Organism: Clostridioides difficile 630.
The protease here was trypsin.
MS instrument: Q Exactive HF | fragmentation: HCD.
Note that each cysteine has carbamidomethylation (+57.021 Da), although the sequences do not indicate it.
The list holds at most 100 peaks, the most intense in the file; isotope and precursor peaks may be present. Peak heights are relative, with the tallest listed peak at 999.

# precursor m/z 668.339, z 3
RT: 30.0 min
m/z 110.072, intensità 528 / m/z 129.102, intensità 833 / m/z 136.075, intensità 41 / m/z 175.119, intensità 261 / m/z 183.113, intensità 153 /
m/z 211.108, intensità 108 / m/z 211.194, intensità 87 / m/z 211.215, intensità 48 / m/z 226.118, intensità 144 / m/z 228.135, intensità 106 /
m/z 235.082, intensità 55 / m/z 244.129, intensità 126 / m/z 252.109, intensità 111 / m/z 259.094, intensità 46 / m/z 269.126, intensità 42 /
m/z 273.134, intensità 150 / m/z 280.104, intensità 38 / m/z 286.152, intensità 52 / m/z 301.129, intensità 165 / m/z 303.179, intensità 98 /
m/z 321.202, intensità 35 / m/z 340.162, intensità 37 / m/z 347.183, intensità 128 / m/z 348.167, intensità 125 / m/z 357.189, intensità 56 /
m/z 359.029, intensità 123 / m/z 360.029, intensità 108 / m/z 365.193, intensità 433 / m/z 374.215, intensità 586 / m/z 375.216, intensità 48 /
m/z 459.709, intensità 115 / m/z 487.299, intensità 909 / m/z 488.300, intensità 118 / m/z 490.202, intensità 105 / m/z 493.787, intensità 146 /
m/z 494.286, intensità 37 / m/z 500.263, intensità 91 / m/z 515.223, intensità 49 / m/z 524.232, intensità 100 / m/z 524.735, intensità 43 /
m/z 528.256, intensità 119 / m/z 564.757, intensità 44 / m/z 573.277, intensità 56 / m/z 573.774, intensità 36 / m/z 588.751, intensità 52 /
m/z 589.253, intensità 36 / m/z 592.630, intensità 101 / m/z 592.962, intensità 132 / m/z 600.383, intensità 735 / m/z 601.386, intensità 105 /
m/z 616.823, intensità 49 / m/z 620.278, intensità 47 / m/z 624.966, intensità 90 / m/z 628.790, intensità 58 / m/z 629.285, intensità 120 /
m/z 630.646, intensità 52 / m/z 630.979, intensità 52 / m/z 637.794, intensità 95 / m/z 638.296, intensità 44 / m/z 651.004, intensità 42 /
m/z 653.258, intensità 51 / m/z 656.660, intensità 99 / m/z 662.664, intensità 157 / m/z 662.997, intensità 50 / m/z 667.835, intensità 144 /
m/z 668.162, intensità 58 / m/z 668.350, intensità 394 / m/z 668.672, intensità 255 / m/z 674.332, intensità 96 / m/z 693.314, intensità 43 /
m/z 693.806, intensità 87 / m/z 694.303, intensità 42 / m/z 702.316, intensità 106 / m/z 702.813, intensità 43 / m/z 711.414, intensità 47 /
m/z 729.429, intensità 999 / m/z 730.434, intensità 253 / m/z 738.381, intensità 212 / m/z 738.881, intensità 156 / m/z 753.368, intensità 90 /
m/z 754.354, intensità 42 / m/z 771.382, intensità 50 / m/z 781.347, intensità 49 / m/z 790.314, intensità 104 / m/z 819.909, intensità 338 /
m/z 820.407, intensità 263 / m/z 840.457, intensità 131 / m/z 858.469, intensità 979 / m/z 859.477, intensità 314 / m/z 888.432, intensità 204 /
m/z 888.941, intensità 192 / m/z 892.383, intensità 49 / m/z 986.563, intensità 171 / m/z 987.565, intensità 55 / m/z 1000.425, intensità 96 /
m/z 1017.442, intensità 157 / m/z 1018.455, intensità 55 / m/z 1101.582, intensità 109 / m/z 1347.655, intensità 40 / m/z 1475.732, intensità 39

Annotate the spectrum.
y6: 729.429
y7: 858.469
y4: 487.299
y5: 600.383
y3: 374.215
immonium H: 110.072
b3: 365.193
y13 2+: 819.909
y7 isotope: 859.477
y13 2+ isotope: 820.407
y1: 175.119
y6 isotope: 730.434
y12 2+: 738.381
y14 2+: 888.432
y14 2+ isotope: 888.941
y8: 986.563
int. HY: 301.129
b8: 1017.442
prec-NH3 3+: 662.664
y12 2+ isotope: 738.881
int. HY-CO: 273.134
y8 2+: 493.787
y14 3+ isotope: 592.962
y7-H2O: 840.457
b3-H2O: 347.183
int. KD: 244.129
b3-NH3: 348.167
b10-NH3 2+: 629.285
b4: 528.256
y4 isotope: 488.300
int. NH: 252.109
y9: 1101.582
b2-NH3: 211.108
b11 2+: 702.316
b2: 228.135
y5 isotope: 601.386
y14 3+: 592.630
y2: 303.179
b8-NH3: 1000.425
y11 2+: 674.332
b10 2+: 637.794
a4: 500.263
b6-H2O: 753.368
b11-NH3 2+: 693.806
b10-H2O 2+: 628.790
y3-NH3: 357.189
b9 2+: 573.277
y8 isotope: 987.565
y15 3+: 630.646
y2-NH3: 286.152
y15 3+ isotope: 630.979
prec-NH3 3+ isotope: 662.997
b6: 771.382
y10 2+: 616.823
y3 isotope: 375.216
y6-H2O: 711.414
int. EE: 259.094
b9-NH3 2+: 564.757
b10 2+ isotope: 638.296
b11 2+ isotope: 702.813
b11-H2O 2+: 693.314
b6-NH3: 754.354
b11-NH3 2+ isotope: 694.303
immonium Y: 136.075
y11: 1347.655
y12: 1475.732
y8 2+ isotope: 494.286
b9 2+ isotope: 573.774

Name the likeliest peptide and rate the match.
LNHYKDMDKEEIIAQR
Conf.: 0.99